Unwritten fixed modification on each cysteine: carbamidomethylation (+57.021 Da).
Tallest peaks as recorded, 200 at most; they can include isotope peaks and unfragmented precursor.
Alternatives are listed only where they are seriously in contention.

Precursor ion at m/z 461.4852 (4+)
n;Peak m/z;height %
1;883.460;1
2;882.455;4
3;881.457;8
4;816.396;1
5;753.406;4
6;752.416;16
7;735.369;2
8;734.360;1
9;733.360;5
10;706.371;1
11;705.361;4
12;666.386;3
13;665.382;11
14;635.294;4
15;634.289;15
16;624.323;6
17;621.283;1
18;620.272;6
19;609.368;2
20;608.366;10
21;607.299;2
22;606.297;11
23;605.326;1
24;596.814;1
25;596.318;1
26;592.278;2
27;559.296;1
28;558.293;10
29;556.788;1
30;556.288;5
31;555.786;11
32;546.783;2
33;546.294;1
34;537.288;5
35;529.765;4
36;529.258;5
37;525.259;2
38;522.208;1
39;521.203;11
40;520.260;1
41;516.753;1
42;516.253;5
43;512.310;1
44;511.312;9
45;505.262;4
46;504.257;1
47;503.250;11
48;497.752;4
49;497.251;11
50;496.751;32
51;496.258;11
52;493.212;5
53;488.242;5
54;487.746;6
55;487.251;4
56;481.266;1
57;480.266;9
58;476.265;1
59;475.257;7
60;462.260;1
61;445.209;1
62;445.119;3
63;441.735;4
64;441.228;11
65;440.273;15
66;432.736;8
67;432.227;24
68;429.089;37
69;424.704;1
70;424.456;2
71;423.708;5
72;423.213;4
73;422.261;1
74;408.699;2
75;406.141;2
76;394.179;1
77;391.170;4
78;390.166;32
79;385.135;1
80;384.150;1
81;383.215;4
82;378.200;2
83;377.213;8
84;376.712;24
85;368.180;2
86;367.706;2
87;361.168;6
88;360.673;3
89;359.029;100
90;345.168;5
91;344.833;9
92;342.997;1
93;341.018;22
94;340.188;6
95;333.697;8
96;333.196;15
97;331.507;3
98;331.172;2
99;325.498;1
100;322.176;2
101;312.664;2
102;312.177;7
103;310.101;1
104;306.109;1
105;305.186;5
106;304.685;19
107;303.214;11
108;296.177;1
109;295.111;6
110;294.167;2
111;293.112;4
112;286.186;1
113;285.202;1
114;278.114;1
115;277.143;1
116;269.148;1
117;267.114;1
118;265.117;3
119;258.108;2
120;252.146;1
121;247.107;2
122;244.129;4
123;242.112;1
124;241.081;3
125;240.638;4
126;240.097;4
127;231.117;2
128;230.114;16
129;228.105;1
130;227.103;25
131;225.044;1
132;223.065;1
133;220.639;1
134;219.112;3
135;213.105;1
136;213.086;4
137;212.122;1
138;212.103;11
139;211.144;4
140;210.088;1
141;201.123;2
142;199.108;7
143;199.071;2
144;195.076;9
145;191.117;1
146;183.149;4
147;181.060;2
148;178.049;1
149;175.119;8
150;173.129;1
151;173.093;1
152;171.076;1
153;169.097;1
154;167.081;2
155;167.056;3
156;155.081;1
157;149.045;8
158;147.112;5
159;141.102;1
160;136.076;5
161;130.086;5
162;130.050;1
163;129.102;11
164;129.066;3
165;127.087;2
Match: LPEYMVTQESGPAHRK (confidence 0.99)
Mods: none; Elemental formula: C80H127N23O25S; Calculated monoisotopic mass: 1841.9094 Da; Error: +1.2 ppm; Protein: RISC-loading complex subunit TARBP2 (Tarbp2, Q3SWU0); Position in protein: 174-189; Observed mass: 1841.912 Da; Order not fixed by the main ion series: L1-P2
Assignments: 147.112: y1+ | 303.214: y2+ | 440.273: y3+ | 220.639: y3++ | 511.312: y4+ | 608.366: y5+ | 304.685: y5++ | 665.382: y6+ | 333.196: y6++ | 752.416: y7+ | 376.712: y7++ | 881.457: y8+ | 505.262: y9++ | 555.786: y10++ | 605.326: y11++ | 211.144: b2+ | 340.188: b3+ | 503.250: b4+ | 634.289: b5+ | 733.360: b6+ | 129.102: y1-H2O+ | 130.086: y1-NH3+ | 285.202: y2-H2O+ | 286.186: y2-NH3+ | 422.261: y3-H2O+ | 367.706: y7-H2O++ | 432.227: y8-H2O++ | 496.258: y9-H2O++ | 496.751: y9-NH3++ | 546.783: y10-H2O++ | 596.318: y11-H2O++ | 596.814: y11-NH3++ | 322.176: b3-H2O+ | 816.396: b7-H2O+ | 183.149: a2+ | 475.257: a4+ | 606.297: a5+ | 705.361: a6+ | 242.112: internal SGP | 390.166: internal PEY | 394.179: internal YMV | 462.260: internal PAHR | 521.203: internal PEYM | 620.272: internal PEYMV | 136.076: imm. Y | 305.186: y5++ iso1 | 333.697: y6++ iso1 | 377.213: y7++ iso1 | 391.170: internal PEY iso1 | 497.251: y9-NH3++ iso1 | 497.752: y9-NH3++ iso2 | 504.257: b4+ iso1 | 512.310: y4+ iso1 | 522.208: internal PEYM iso1 | 556.288: y10++ iso1 | 556.788: y10++ iso2 | 607.299: a5+ iso1 | 609.368: y5+ iso1 | 635.294: b5+ iso1 | 666.386: y6+ iso1 | 706.371: a6+ iso1 | 734.360: b6+ iso1 | 882.455: y8+ iso1 | 883.460: y8+ iso2

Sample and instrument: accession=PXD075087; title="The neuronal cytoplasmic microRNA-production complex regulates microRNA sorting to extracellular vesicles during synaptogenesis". Sample from Rattus norvegicus. Conditions of this sample: material: primary embryonic neurons; time: 7 days in vitro; treatment: TRBP antibody immunoprecipitation. Cleavage enzyme: trypsin. The mass spectrometer used for acquisition was Q Exactive Plus.